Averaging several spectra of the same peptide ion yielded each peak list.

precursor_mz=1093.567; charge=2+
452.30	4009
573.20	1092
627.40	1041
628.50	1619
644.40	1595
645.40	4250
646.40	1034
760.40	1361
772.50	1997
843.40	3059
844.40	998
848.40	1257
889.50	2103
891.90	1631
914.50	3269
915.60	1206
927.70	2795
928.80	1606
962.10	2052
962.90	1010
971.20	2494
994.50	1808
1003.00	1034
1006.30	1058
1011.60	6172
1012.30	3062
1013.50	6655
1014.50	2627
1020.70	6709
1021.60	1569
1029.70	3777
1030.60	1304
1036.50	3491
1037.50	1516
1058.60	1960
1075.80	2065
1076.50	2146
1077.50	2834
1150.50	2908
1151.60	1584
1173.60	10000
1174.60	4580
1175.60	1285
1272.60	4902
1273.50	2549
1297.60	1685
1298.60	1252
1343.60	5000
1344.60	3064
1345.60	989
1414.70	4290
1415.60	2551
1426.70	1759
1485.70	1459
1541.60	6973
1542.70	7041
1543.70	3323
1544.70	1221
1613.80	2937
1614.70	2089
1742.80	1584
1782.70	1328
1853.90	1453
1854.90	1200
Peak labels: 1173.60 (y10) | 1541.60 (b15) | 1020.70 (b20++ or y20-H2O++) | 1013.50 (b11) | 1343.60 (y12) | 1272.60 (y11) | 1174.60 (y10 iso1) | 1414.70 (y13) | 645.40 (y6) | 1029.70 (y20++) | 1036.50 (y9) | 914.50 (b10) | 1344.60 (y12 iso1) | 843.40 (b9) | 1613.80 (y16) | 1150.50 (b12) | 1014.50 (b11 iso1) | 1415.60 (y13 iso1) | 1273.50 (y11 iso1) | 889.50 (y8) | 1614.70 (y16 iso1) | 772.50 (b8) | 994.50 (y19++) | 1426.70 (b14) | 1297.60 (b13) | 891.90 (b17++) | 644.40 (b6) | 1151.60 (b12 iso1) | 1742.80 (y17) | 1037.50 (y9 iso1) | 1485.70 (y14) | 1853.90 (b18) | 760.40 (y7) | 1782.70 (b17) | 1298.60 (b13 iso1) | 915.60 (b10 iso1) | 1854.90 (b18 iso1) | 573.20 (b5) | 627.40 (y6-H2O or b6-NH3) | 646.40 (y6 iso1) | 844.40 (b9 iso1)
What it could be: {"KAMIEAGAAAVHFEDQLASVK": "near certain"}
Formula: C96H156N26O30S | Monoisotopic mass: 2185.1201 Da | Explained intensity: 68% | Residues whose order the peaks leave open: M3-I4, Q16-L17, S19-K21

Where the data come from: Taxonomy: Escherichia coli. Fragmentation type: CID. Fragment tolerance: 0.5 m/z.